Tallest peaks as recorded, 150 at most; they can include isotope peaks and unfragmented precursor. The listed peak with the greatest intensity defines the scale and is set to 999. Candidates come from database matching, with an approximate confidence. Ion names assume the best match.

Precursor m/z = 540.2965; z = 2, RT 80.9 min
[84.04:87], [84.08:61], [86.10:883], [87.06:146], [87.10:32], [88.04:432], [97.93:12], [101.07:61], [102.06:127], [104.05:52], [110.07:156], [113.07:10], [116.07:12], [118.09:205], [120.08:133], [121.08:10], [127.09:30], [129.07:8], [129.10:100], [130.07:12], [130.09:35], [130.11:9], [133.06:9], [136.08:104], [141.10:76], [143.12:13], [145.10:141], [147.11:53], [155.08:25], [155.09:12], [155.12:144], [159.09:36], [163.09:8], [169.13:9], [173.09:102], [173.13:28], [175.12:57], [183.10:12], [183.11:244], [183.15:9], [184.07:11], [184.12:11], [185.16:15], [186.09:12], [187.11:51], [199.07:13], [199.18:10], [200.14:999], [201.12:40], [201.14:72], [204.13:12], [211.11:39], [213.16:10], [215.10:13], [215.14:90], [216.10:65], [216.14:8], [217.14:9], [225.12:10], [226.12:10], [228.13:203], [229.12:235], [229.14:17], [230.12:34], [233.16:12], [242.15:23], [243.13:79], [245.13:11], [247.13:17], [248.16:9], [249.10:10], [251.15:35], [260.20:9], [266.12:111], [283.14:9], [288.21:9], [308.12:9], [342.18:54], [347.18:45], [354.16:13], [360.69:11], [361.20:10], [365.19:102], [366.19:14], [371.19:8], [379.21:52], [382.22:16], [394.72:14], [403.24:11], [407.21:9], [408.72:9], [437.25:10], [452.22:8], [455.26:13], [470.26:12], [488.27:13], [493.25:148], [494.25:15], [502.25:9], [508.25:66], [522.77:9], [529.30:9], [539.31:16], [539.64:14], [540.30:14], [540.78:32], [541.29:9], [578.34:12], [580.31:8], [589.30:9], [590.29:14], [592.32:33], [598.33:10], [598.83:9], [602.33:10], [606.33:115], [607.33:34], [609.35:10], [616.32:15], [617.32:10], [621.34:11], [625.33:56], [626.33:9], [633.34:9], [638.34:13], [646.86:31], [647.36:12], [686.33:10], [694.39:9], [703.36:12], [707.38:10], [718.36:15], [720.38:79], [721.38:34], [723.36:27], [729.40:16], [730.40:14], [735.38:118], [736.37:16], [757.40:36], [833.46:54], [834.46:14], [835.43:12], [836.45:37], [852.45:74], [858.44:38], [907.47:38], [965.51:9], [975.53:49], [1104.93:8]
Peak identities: 118.09 is y1, 247.13 is y2, 488.27 is y4, 625.33 is y5, 852.45 is y7, 228.13 is b2, 342.18 is b3, 455.26 is b4, 592.32 is b5, 720.38 is b6, 360.69 is b6^2, 833.46 is b7, 229.12 is y2-H2O, 470.26 is y4-H2O, 835.43 is y7-NH3, 211.11 is b2-NH3, 437.25 is b4-H2O, 703.36 is b6-NH3, 408.72 is b7-NH3^2, 87.06 is a1, 200.14 is a2, 215.14 is int LE-CO, 225.12 is int LE-H2O, 242.15 is int QL, 243.13 is int LE, 251.15 is int IH, 266.12 is int HQ, 365.19 is int NIH, 371.19 is int QLE, 379.21 is int IHQ, 493.25 is int NIHQ, 508.25 is int HQLE, 84.04 is Imm-E-H2O, 86.10 is Imm-L/I, 101.07 is Imm-Q, 102.06 is Imm-E, 110.07 is Imm-H, 87.10 is Imm-L/I+i, 201.14 is a2+i, 216.14 is int LE-CO+i, 229.14 is b2+i, 361.20 is b6^2+i, 366.19 is int NIH+i, 626.33 is y5+i, 721.38 is b6+i, 834.46 is b7+i
Top candidate: NINIHQLEV
Confidence in the match: firm
Calculated mass: 1078.5771 Da
Intensity explained: 57%
Protein match: Vitellogenin (NEMVEDRAFT_v1g205229, A7S177)
Position in protein: 143-151
Order not fixed by the main ion series: N1-I2

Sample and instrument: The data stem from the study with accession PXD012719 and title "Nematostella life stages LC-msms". The specimen is from Nematostella vectensis. Digestion enzyme: trypsin. Precursors were fragmented using HCD; instrument: Q Exactive.